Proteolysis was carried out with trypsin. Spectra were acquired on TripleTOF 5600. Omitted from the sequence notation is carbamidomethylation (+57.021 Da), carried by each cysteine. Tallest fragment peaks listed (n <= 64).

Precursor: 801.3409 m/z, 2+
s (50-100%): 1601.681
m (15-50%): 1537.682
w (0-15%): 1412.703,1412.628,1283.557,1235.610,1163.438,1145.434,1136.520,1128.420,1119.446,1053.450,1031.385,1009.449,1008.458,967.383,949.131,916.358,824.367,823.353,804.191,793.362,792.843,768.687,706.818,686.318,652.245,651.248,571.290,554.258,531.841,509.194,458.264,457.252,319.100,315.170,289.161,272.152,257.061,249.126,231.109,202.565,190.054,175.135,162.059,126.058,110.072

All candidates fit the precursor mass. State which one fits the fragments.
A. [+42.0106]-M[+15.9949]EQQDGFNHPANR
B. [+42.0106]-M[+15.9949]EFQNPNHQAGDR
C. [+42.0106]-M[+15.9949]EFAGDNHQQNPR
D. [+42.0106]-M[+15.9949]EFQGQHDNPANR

D, [+42.0106]-M[+15.9949]EFQGQHDNPANR.

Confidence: 99%
Labelled peaks: 110.072: imm H, 162.059: a1, 190.054: b1, 289.161: y2, 319.100: b2, 457.252: y4, 554.258: y5-NH3, 571.290: y5, 651.248: b5, 686.318: y6, 706.818: y12²⁺, 916.358: b7, 967.383: b8-CH4SO, 1008.458: y9, 1031.385: b8, 1128.420: b9-NH3, 1136.520: y10, 1145.434: b9, 1412.628: y12, 1601.681: precursor